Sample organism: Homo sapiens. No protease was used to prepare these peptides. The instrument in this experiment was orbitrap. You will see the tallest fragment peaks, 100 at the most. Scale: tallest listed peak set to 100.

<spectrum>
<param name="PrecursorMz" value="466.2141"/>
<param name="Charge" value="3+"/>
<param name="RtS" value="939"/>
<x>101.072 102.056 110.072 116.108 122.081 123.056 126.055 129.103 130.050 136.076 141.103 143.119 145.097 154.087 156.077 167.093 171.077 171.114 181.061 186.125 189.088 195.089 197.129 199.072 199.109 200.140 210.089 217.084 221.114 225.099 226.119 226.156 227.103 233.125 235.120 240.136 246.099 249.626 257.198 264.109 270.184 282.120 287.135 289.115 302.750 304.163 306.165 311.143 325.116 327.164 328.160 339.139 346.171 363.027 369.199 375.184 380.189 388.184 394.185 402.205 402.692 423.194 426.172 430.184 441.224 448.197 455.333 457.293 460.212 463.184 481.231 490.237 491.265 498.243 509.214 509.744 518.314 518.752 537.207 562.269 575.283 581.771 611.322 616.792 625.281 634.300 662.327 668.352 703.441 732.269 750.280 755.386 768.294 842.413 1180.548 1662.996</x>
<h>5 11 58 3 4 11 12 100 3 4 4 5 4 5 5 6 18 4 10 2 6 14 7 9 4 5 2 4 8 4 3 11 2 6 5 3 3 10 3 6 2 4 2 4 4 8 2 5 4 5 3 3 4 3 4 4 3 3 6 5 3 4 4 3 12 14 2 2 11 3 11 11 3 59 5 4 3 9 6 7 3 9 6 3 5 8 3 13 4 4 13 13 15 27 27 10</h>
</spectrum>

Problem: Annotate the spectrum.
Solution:
y2 +RE: 304.163
y3 +H: 441.224
y3²⁺: 221.114
y4 +G: 498.243
y4²⁺: 249.626
y5 +L: 611.322
y5²⁺: 306.165
y6 +G: 668.352
y7 +S: 755.386
y8 +S: 842.413
y9²⁺ +H: 490.237
y10²⁺ +G: 518.752
y11²⁺ +S: 562.269
y11³⁺: 375.184
y12 +G: 1180.548
y12³⁺: 394.185
y13²⁺ +S: 634.300
b2 +ES: 217.084
b13²⁺: 625.281
y1-H2O: 130.050
y2-NH3: 287.135
y9-H2O²⁺: 481.231
y10-H2O²⁺: 509.744
y12-H2O²⁺: 581.771
b2-H2O: 199.072
b6-H2O: 537.207
b9-H2O: 768.294
a1: 102.056
a2: 189.088
parent-H2O³⁺: 460.212
internal-GL-CO: 143.119
internal-GH-CO: 167.093
internal-GL: 171.114
internal-GH: 195.089
internal-HS: 225.099
internal-SGH-H2O: 264.109
internal-SGH: 282.120
internal-SGSG: 289.115
immonium H: 110.072

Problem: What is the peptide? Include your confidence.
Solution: ESGSGHSSGLGHRE
Confidence: near certain, 99%